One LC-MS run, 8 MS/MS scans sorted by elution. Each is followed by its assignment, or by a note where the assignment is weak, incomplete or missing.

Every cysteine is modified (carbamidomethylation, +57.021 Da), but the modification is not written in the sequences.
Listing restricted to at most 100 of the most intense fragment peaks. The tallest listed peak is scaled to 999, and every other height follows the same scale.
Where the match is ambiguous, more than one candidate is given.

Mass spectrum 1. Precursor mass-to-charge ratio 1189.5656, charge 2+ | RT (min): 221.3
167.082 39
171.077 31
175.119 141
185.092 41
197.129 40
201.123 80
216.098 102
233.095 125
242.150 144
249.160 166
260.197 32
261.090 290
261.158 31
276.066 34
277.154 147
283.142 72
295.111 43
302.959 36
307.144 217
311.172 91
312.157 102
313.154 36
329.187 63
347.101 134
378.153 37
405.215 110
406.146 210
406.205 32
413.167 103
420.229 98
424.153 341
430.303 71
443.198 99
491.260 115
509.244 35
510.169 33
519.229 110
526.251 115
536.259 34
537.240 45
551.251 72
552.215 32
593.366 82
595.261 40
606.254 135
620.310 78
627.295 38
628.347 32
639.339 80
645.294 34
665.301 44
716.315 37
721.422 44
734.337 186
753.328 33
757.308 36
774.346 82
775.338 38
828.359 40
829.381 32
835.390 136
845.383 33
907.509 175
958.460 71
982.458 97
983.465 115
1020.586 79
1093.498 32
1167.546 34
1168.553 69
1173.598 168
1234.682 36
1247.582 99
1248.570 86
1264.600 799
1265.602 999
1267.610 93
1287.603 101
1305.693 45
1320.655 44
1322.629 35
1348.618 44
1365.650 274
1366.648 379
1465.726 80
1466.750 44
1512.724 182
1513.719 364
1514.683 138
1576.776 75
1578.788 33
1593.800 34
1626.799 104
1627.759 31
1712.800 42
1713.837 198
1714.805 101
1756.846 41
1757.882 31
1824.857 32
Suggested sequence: EMYLQSLFTPGQ[Deamidated]FTNEALCK (prob. 0.80); else EMYLQSLFTPGQFTN[Deamidated]EALCK (prob. 0.10); else something else (prob. 0.10)
The peaks do not settle the modification site.
Peak identities (first sequence): {"y11": 1265.602, "y12": 1366.648, "y13": 1513.719, "b3": 424.153, "b2": 261.090, "y2": 307.144, "b3-H2O": 406.146, "y15": 1713.837, "y6": 734.337, "int(YL-CO)": 249.160, "int(YL)": 277.154, "int(LQ)": 242.150, "y7": 835.390, "a2": 233.095, "y4": 491.260, "y8 iso1": 983.465, "b4-H2O": 519.229, "int(YLQ)": 405.215, "y14": 1626.799, "int(QS)": 216.098, "y11-H2O": 1247.582, "y3": 420.229, "y8": 982.458, "b11": 1267.610, "y11-NH3": 1248.570, "int(SL)": 201.123, "y5": 620.310, "y10": 1168.553, "b4": 537.240, "y12-H2O": 1348.618, "b5": 665.301, "int(MY)": 295.111, "a4": 509.244, "int(MYLQ)": 536.259, "y16-NH3": 1824.857, "y9-H2O": 1093.498, "b14-NH3": 1627.759}

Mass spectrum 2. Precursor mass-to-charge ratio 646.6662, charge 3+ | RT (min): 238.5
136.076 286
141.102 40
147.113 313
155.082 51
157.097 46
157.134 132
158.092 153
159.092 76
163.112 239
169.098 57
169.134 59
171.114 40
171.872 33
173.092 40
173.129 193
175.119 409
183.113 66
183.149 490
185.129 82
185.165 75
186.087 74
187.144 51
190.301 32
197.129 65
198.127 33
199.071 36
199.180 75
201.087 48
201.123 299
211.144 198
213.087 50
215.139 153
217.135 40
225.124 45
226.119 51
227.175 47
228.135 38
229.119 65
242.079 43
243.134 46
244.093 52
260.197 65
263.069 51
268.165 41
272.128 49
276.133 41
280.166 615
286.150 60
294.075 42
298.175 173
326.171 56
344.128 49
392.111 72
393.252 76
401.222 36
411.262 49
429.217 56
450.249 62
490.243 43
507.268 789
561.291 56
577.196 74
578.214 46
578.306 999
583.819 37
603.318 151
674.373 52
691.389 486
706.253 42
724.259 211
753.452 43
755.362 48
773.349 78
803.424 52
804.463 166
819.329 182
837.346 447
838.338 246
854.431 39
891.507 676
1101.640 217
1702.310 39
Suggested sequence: M[Oxidation]DEQGFLPISLIAGFQR (prob. 0.99)
Peak identities: {"y5": 578.306, "y4": 507.268, "y8": 891.507, "int(PIS-H2O)": 280.166, "int(LP-CO)": 183.149, "y6": 691.389, "b7": 837.346, "y1": 175.119, "int(IS)": 201.123, "y10": 1101.640, "b6": 724.259, "int(LP)": 211.144, "int(IS-CO)": 173.129, "b7-H2O": 819.329, "int(PIS)": 298.175, "y7": 804.463, "y1-NH3": 158.092, "int(IA-CO)": 157.134, "int(IA)": 185.129, "b7-CH4SO": 773.349, "int(LI-CO)": 199.180, "int(QG)": 186.087, "b5": 577.196, "b3": 392.111, "int(IS-H2O)": 183.113, "y3": 450.249, "y2-NH3": 286.150, "y6-NH3": 674.373, "b2": 263.069, "int(LPIS)": 411.262, "int(LI)": 227.175, "y4-NH3": 490.243, "b6-H2O": 706.253, "int(FQ)": 276.133, "b2-CH4SO": 199.071}

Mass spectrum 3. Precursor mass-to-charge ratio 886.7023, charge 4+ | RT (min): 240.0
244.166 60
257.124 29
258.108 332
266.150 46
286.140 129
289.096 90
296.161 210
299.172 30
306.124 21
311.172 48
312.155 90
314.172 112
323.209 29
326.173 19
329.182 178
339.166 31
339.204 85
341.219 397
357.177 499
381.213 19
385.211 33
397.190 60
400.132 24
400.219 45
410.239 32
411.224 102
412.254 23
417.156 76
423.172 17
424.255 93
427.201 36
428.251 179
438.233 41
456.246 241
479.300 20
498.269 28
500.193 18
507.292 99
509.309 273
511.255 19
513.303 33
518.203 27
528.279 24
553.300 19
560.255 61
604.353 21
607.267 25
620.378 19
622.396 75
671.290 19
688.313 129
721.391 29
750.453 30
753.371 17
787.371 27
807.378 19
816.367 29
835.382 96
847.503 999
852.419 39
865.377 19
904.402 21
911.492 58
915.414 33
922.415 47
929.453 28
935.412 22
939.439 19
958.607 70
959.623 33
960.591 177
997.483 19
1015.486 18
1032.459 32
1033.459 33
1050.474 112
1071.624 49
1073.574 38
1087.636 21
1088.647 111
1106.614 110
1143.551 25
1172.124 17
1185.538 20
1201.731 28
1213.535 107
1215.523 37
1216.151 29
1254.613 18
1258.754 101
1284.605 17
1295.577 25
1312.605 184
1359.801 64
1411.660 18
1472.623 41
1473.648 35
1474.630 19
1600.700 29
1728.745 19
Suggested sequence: AGEVVPPAMYQFSQYVCQQTGLQIPQLPAPPK selected as M+1 (prob. 0.85); else something else (prob. 0.15)
Peak identities: {"y8": 847.503, "b4": 357.177, "y3": 341.219, "b3": 258.108, "y5": 509.309, "b5": 456.246, "a5": 428.251, "a4": 329.182, "y9": 960.591, "int(GEV)": 286.140, "int(PPAMYQ)": 688.313, "y10": 1088.647, "y12": 1258.754, "int(PQLPA)": 507.292, "y8++": 424.255, "int(CQ)": 289.096, "int(QIP)": 339.204, "int(CQQ)": 417.156, "y6": 622.396, "y13": 1359.801, "int(PPAMY)": 560.255, "y2": 244.166, "int(PPAM)": 397.190, "y10-NH3": 1071.624, "int(PPA)": 266.150, "int(QTGL)": 400.219, "b5-H2O": 438.233, "int(GEVV)": 385.211, "int(QLPA)": 410.239, "b4-H2O": 339.166, "int(GLQ)": 299.172, "y7": 750.453, "y3-H2O": 323.209, "int(QQ)": 257.124, "b8": 721.391, "y11": 1201.731, "int(CQQT)": 518.203, "b11": 1143.551, "y4": 412.254, "b10-H2O": 997.483, "b6": 553.300, "b10": 1015.486, "int(MYQ)": 423.172}

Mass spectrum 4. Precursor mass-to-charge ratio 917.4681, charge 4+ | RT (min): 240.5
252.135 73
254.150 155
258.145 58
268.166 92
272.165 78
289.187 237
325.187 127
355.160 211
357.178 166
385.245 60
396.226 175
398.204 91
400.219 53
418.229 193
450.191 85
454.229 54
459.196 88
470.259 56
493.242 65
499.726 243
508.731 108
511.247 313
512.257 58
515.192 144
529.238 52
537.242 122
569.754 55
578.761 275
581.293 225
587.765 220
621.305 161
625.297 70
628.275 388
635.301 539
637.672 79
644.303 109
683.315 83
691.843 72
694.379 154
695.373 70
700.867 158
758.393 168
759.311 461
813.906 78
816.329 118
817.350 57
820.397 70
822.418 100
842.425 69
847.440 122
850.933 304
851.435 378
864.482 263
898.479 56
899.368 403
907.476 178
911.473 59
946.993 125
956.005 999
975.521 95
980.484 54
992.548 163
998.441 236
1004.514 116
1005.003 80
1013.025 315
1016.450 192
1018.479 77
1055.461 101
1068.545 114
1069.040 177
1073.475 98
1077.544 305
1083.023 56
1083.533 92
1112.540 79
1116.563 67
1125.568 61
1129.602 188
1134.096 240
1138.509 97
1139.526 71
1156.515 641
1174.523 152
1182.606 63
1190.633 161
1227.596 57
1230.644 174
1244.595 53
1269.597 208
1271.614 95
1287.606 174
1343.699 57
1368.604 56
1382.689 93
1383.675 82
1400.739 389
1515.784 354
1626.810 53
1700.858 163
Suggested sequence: PQECLMGTVGTLLLENPLGQN[Deamidated]GLTHQGLLYEAAK (prob. 0.99)
Peak identities: {"y18++": 956.005, "b11-H2O": 1156.515, "b6": 759.311, "b8-H2O": 899.368, "y13": 1400.739, "b5": 628.275, "y16++ iso1": 851.435, "y14": 1515.784, "y19++": 1013.025, "int(PLGQN[Deamidated])": 511.247, "y20++": 1077.544, "y16++": 850.933, "y8": 864.482, "y21++": 1134.096, "y3": 289.187, "b9-H2O": 998.441, "y5": 581.293, "b3": 355.160, "b12-H2O": 1269.597, "y4": 418.229, "b9": 1016.450, "y10": 1129.602, "y17++": 907.476, "y20-NH3++": 1069.040, "int(PLGQ)": 396.226, "y11": 1230.644, "b12": 1287.606, "y14++": 758.393, "int(LEN)": 357.178, "y9": 992.548, "y16": 1700.858, "y22++": 1190.633, "y6": 694.379, "b11": 1174.523, "b4": 515.192, "int(NPL)": 325.187, "y18-H2O++": 946.993, "b7": 816.329, "y19-NH3++": 1004.514, "y20-H2O++": 1068.545, "b10-H2O": 1055.461, "y15++": 822.418, "b10": 1073.475, "y9-NH3": 975.521, "b13-H2O": 1382.689, "int(PLG)": 268.166, "b13-NH3": 1383.675, "y18+++": 637.672, "y3-NH3": 272.165, "y15-NH3++": 813.906, "y16-NH3++": 842.425, "y21-NH3++": 1125.568, "int(GTLL)": 385.245, "int(GTV)": 258.145, "int(LLEN)": 470.259, "y17-H2O++": 898.479, "int(LENP)": 454.229, "y4-H2O": 400.219, "y15-NH3": 1626.810}

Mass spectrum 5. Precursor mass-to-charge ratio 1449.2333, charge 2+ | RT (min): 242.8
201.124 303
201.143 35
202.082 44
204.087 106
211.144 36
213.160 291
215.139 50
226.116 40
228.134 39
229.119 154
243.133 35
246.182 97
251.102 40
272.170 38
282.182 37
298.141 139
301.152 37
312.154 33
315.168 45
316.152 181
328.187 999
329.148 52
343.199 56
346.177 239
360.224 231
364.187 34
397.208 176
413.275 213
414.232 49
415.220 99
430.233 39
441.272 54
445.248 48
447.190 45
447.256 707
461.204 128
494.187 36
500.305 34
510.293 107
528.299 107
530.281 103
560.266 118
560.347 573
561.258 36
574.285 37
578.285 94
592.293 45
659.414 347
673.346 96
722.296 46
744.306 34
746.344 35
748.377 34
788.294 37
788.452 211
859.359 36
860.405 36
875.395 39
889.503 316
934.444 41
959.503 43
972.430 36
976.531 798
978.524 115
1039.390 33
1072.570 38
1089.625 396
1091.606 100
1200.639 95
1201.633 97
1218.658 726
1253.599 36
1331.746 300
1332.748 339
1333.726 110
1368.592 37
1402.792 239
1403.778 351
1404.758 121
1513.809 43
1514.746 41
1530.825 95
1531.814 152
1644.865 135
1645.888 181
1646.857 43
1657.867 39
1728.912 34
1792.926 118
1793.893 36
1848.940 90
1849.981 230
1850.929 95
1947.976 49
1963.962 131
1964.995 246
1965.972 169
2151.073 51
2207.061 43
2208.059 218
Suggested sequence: LVDISYGGENGFN[Deamidated]QAIELSTEVLSNVK (prob. 0.55); else LVDISYGGENGFNQ[Deamidated]AIELSTEVLSNVK (prob. 0.40)
The peaks do not settle the modification site.
Peak identities (first sequence): {"b3": 328.187, "y9": 976.531, "y11": 1218.658, "y4": 447.256, "y5": 560.347, "y10": 1089.625, "y6": 659.414, "y12 iso1": 1332.748, "y8": 889.503, "int(IS)": 201.124, "y12": 1331.746, "b2": 213.160, "int(ISY-H2O)": 346.177, "y13": 1402.792, "y3": 360.224, "y17": 1849.981, "a4": 413.275, "y7": 788.452, "int(DIS)": 316.152, "y15": 1645.888, "int(DI)": 229.119, "int(DIS-H2O)": 298.141, "y18": 1963.962, "y16": 1792.926, "b5-H2O": 510.293, "b5": 528.299, "int(VDIS)": 415.220, "y2": 246.182, "y11-NH3": 1201.633, "b6-H2O": 673.346, "y11-H2O": 1200.639, "y14": 1530.825, "y3-NH3": 343.199, "b4": 441.272, "int(IE-CO)": 215.139, "int(VLSN)": 414.232, "int(LSN)": 315.168, "int(SN)": 202.082, "y14-NH3": 1513.809, "y9-NH3": 959.503, "y21": 2207.061, "b9": 934.444, "int(SY)": 251.102, "y4-NH3": 430.233, "y10-NH3": 1072.570, "int(SNV)": 301.152, "int(IE)": 243.133, "int(ISY)": 364.187, "a5": 500.305, "b7": 748.377}

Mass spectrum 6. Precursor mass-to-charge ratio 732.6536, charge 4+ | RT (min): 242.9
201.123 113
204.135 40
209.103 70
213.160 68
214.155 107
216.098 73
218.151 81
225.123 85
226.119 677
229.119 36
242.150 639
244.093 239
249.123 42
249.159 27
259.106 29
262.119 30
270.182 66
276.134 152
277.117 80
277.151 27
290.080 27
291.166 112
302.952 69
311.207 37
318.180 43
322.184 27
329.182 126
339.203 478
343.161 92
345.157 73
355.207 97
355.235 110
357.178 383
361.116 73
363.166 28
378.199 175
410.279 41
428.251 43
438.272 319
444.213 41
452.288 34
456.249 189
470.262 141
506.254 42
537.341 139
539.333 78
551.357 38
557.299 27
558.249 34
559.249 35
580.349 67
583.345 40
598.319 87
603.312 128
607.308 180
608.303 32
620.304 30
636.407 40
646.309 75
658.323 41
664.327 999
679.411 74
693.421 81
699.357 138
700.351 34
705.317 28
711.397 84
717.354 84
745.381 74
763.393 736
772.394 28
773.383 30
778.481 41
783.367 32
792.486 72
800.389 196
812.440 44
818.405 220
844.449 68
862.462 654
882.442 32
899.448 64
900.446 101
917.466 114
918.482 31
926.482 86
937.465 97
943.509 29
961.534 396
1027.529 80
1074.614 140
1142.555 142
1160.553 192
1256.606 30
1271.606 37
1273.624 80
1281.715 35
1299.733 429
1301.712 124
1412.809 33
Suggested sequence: LQDVFNTVGADIIQLPQIVVVGTQSSGK selected as M+1 (prob. 0.90)
Peak identities: {"y7": 664.327, "y8": 763.393, "int(PQ)": 226.119, "y9": 862.462, "b2": 242.150, "int(QLP)": 339.203, "y13": 1299.733, "y10": 961.534, "b3": 357.178, "int(PQIV)": 438.272, "int(QD)": 244.093, "b7": 818.405, "b7-H2O": 800.389, "b11": 1160.553, "b4": 456.249, "y6": 607.308, "y4": 378.199, "b11-H2O": 1142.555, "int(DIIQ)": 470.262, "y11": 1074.614, "int(PQIVV)": 537.341, "b6-H2O": 699.357, "b5": 603.312, "a3": 329.182, "b8": 917.466, "int(TV)": 201.123, "y3": 291.166, "int(IIQ)": 355.235, "a2": 214.155, "b8-NH3": 900.446, "int(QDV)": 343.161, "b2-NH3": 225.123, "b6": 717.354, "b10-H2O": 1027.529, "b12": 1273.624, "y7-H2O": 646.309, "y8-H2O": 745.381, "int(FNT-H2O)": 345.157, "int(NT)": 216.098, "y9-H2O": 844.449, "int(IV)": 213.160, "b8-H2O": 899.448, "a4": 428.251, "y5": 506.254, "int(PQIVVV)": 636.407, "y2": 204.135, "int(DI)": 229.119, "y13-H2O": 1281.715, "int(IQLP)": 452.288, "y14": 1412.809, "int(FN)": 262.119, "b12-NH3": 1256.606, "y10-H2O": 943.509, "int(FNT)": 363.166}

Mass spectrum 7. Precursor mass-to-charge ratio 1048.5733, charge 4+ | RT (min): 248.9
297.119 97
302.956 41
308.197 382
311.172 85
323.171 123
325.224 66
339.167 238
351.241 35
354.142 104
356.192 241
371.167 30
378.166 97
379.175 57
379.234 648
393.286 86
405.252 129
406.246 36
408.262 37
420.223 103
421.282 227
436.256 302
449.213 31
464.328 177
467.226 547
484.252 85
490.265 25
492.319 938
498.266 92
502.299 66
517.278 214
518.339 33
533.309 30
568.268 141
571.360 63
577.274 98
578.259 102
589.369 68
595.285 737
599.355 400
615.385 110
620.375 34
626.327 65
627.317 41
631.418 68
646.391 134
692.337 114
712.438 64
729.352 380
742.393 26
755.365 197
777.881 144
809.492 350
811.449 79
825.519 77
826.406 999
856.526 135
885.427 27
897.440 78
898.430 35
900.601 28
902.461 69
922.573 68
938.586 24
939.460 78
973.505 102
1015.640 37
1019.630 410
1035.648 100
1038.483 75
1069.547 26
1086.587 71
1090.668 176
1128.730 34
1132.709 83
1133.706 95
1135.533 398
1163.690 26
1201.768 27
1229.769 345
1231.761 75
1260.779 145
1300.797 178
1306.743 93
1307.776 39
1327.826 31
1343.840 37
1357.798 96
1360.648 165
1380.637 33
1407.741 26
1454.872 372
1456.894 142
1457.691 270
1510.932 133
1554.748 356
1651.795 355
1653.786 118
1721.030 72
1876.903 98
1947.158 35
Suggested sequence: [Gln->pyro-Glu]-QLGGQQPPLALPPPPPLPLPLPLPQPPPPQPPADEQPEPR (prob. 0.90)
Peak identities: {"y15++": 826.406, "int(PPLAL)": 492.319, "b6": 595.285, "int(PPLA)": 379.234, "b5": 467.226, "int(PPPPPL)": 599.355, "y10": 1135.533, "int(PPL)": 308.197, "y13++": 729.352, "y14": 1554.748, "y15": 1651.795, "int(QPPL)": 436.256, "y13": 1457.691, "int(LGGQ)": 356.192, "b4": 339.167, "int(PLPL)": 421.282, "int(PQPPP)": 517.278, "y6": 755.365, "y12": 1360.648, "y14++": 777.881, "y10++": 568.268, "int(PLPLPQ)": 646.391, "int(QPP)": 323.171, "b7": 692.337, "int(PPPLPL)": 615.385, "int(PQPP)": 420.223, "b6-NH3": 578.259, "b10": 973.505, "y17": 1876.903, "b6-H2O": 577.274, "y4": 498.266, "a4": 311.172, "y9": 1038.483, "b11": 1086.587, "b9": 902.461, "int(PLPLPL)": 631.418, "int(PPLALP)": 589.369, "int(PPPPL)": 502.299, "y5": 626.327, "b5-H2O": 449.213, "int(GGQQ)": 371.167, "int(PLPQP)": 533.309, "b11-NH3": 1069.547, "y26++": 1407.741}

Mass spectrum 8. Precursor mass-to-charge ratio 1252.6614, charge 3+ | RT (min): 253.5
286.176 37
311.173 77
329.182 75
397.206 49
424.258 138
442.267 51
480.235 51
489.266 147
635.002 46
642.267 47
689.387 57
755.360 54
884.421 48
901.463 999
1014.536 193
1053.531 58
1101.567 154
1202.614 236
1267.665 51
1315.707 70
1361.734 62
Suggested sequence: LQSLPAEVGCLVNLMTLALSENSLTSLPDSLDNLK (prob. 0.90)
Peak identities: {"y8": 901.463, "y11": 1202.614, "y9": 1014.536, "y10": 1101.567, "y4": 489.266, "b4-H2O": 424.258, "b3-H2O": 311.173, "b3": 329.182, "y12": 1315.707, "y6": 689.387, "b4": 442.267, "b12": 1267.665, "int(PAEV)": 397.206, "y8-NH3": 884.421, "int(PDSLDN)": 642.267, "int(TLA)": 286.176}

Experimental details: This one is from Homo sapiens. Proteins were proteolysed with trypsin. Peptide fragmentation: HCD.